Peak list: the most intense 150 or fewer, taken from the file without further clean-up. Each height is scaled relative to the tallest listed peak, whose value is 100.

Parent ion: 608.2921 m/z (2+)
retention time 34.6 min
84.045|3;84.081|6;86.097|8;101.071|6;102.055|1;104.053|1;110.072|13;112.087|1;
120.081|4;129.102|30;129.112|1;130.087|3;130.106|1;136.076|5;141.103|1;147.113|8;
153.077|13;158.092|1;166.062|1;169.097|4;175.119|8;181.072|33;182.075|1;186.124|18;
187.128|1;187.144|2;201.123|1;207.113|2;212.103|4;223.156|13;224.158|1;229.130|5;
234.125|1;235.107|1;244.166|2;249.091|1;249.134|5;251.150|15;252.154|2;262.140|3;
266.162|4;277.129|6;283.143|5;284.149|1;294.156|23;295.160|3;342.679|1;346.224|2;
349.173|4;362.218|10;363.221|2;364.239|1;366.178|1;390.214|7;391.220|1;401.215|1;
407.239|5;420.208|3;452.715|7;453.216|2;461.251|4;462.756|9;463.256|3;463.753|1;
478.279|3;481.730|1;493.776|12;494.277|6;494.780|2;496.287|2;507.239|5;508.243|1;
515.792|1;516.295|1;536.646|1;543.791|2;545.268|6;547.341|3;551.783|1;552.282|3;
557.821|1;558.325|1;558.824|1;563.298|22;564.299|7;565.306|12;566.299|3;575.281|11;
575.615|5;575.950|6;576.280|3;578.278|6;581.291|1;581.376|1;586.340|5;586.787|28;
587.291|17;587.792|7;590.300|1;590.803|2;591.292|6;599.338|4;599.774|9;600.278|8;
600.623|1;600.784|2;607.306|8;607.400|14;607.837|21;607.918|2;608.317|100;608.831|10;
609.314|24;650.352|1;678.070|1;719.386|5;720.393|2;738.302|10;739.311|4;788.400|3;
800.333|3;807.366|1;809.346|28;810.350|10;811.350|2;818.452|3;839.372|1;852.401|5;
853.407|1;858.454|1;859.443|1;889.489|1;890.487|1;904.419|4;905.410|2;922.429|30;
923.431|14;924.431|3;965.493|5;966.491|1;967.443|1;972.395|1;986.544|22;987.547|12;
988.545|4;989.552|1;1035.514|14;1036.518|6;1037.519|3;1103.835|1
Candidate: [+43.0058]-HILAC[+57.0215]ASASDK 0.99
Error: -1.4 ppm | Share of listed intensity explained: 35% | Backbone bonds with an ion: 10 of 10 | Protein match: PR domain zinc finger protein 2 (PRDM2, Q13029) | Measured neutral mass: 1214.570 Da
Matched peaks:
y1 147.113
y2 262.140
y3 349.173
y4 420.208
y5 507.239
y6 578.278
y7 738.302
y8 809.346
y9 922.429
y10 1035.514
b1 181.072
b2 294.156
b3 407.239
b4 478.279
y1-H2O 129.102
y1-NH3 130.087
y9-H2O 904.419
y9-NH3 905.410
y9-H2O++ 452.715
a1 153.077
a2 266.162
prec-NH3++ 599.774
imm K-NH3 84.081
imm L/I 86.097
imm H 110.072
y1-H2O isotope 130.106
b1 isotope 182.075
b2 isotope 295.160
y9-H2O++ isotope 453.216
y5 isotope 508.243
prec-NH3++ isotope 600.278
prec-NH3++ 2nd isotope 600.784
y7 isotope 739.311
y8 isotope 810.350
y8 2nd isotope 811.350
y9 isotope 923.431
y9 2nd isotope 924.431
y10 isotope 1036.518
y10 2nd isotope 1037.519

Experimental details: The biological material was derived from Homo sapiens. Sample details: strain: U2OS; treatment: hydroxyurea; time: 2 h; extract: His10-SUMO-2 conjugate purification (denaturing). The sample was digested using trypsin. Fragmentation type: HCD.